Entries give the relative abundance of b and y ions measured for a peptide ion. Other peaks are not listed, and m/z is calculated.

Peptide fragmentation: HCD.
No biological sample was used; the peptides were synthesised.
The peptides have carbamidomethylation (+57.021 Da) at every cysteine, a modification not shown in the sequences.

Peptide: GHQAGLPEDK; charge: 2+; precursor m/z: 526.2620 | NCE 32
- "905.411","2" b9
- "857.436","19" y8
- "790.384","3" b8
- "729.378","28" y7
- "658.341","14" y6
- "601.319","3" y5
- "564.289","22" b6
- "497.751","10" y9(2+)
- "488.235","68" y4
- "451.205","6" b5
- "394.183","9" b4
- "391.182","3" y3
- "323.146","27" b3
- "262.140","33" y2
- "195.088","100" b2
- "147.113","12" y1

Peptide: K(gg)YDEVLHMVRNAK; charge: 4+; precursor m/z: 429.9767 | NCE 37
- "1067.614","2" y9
- "968.546","13" y8
- "855.462","35" y7
- "737.877","4" y12(2+)
- "718.403","79" y6
- "656.346","16" y11(2+)
- "650.278","3" b4
- "598.832","6" y10(2+)
- "587.362","30" y5
- "534.311","9" y9(2+)
- "524.265","2" b12(3+)
- "521.235","4" b3
- "488.294","12" y4
- "484.777","23" y8(2+)
- "428.235","71" y7(2+)
- "359.705","8" y6(2+)
- "323.520","2" y8(3+)
- "294.185","2" y5(2+)
- "285.825","6" y7(3+)
- "261.121","2" b3(2+)
- "218.150","10" y2
- "147.113","15" y1
- "136.074","100" Imm-Y

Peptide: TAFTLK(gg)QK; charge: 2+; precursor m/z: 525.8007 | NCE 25
- "949.547","5" y7
- "904.489","6" b7
- "878.509","100" y6
- "776.430","4" b6
- "731.441","76" y5
- "630.393","37" y4
- "534.292","4" b5
- "517.309","50" y3
- "475.277","7" y7(2+)
- "439.758","93" y6(2+)
- "421.208","9" b4
- "320.160","20" b3
- "275.171","8" y2
- "173.092","67" b2
- "147.113","8" y1

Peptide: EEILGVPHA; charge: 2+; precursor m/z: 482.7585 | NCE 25
- "706.425","23" y7
- "593.341","61" y6
- "485.261","2" b4
- "480.257","100" y5
- "423.235","8" y4
- "372.177","19" b3
- "353.716","8" y7(2+)
- "324.167","68" y3
- "297.174","8" y6(2+)
- "259.092","37" b2
- "227.114","4" y2

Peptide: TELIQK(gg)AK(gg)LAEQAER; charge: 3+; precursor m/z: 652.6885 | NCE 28
- "1371.734","6" y10
- "1129.596","17" y9
- "1058.559","16" y8
- "898.499","9" b7
- "863.484","56" y13(2+)
- "816.421","70" y7
- "806.942","59" y12(2+)
- "750.400","32" y11(2+)
- "703.337","59" y6
- "686.371","37" y10(2+)
- "632.300","33" y5
- "570.822","6" b8(2+)
- "529.783","16" y8(2+)
- "503.257","21" y4
- "457.266","15" b4
- "375.199","6" y3
- "344.182","73" b3
- "304.162","4" y2
- "231.098","100" b2
- "175.119","24" y1

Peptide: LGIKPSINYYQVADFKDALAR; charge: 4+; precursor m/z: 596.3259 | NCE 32
- "1396.722","4" y12
- "1233.659","7" y11
- "1149.630","4" b10
- "1106.592","13" y19(2+)
- "1105.600","27" y10
- "1006.532","61" y9
- "986.002","33" y17(2+)
- "977.009","1" b17(2+)
- "935.495","33" y8
- "893.960","2" y15(2+)
- "837.418","16" y14(2+)
- "823.504","73" b8
- "820.468","30" y7
- "781.914","1" b14(2+)
- "780.396","49" y13(2+)
- "757.071","10" y20(3+)
- "709.461","41" b7
- "700.369","16" y18(3+)
- "698.865","95" y12(2+)
- "673.399","28" y6
- "657.671","10" y17(3+)
- "639.348","2" b11(2+)
- "617.333","74" y11(2+)
- "553.304","100" y10(2+)
- "545.304","63" y5
- "503.769","54" y9(2+)
- "493.787","11" b9(2+)
- "468.251","18" y8(2+)
- "466.245","2" y12(3+)
- "430.277","33" y4
- "410.737","63" y7(2+)
- "359.240","10" y3
- "355.234","1" b7(2+)
- "337.203","10" y6(2+)
- "284.197","7" b3
- "246.156","11" y2
- "175.119","17" y1
- "171.113","21" b2

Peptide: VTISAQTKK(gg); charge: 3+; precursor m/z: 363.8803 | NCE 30
- "776.426","100" y6
- "701.383","6" b7
- "689.394","35" y5
- "618.357","19" y4
- "600.335","14" b6
- "490.298","51" y3
- "472.277","4" b5
- "389.251","35" y2
- "345.201","2" y5(2+)
- "309.682","4" y4(2+)
- "261.156","26" y1
- "201.123","65" b2
- "131.081","29" y1(2+)

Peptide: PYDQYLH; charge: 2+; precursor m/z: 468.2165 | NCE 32
- "838.373","27" y6
- "675.310","25" y5
- "667.272","6" b5
- "560.283","3" y4
- "504.209","16" b4
- "432.224","10" y3
- "376.150","17" b3
- "269.161","31" y2
- "261.123","11" b2
- "156.077","100" y1

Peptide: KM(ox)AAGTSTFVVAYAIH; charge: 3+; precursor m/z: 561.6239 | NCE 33
- "1010.498","3" b10
- "919.504","1" y8
- "911.429","10" b9
- "772.435","6" y7
- "764.361","11" b8
- "673.367","17" y6
- "663.313","3" b7
- "576.281","4" b6
- "574.298","20" y5
- "505.752","2" b10(2+)
- "503.261","14" y4
- "475.233","2" b5
- "456.218","2" b9(2+)
- "418.212","2" b4
- "340.198","10" y3
- "337.187","1" y6(2+)
- "269.161","18" y2
- "156.077","100" y1

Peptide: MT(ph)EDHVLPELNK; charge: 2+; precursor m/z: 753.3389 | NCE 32
- "1132.438","3" b9
- "1064.573","10" y9
- "949.547","16" y8
- "906.343","6" b7
- "812.488","23" y7
- "793.259","5" b6
- "713.419","48" y6
- "694.190","5" b5
- "600.335","100" y5
- "597.312","6" y10(2+)
- "532.790","7" y9(2+)
- "503.282","5" y4
- "475.277","12" y8(2+)
- "374.240","24" y3
- "357.213","3" y6(2+)
- "261.156","44" y2
- "147.113","23" y1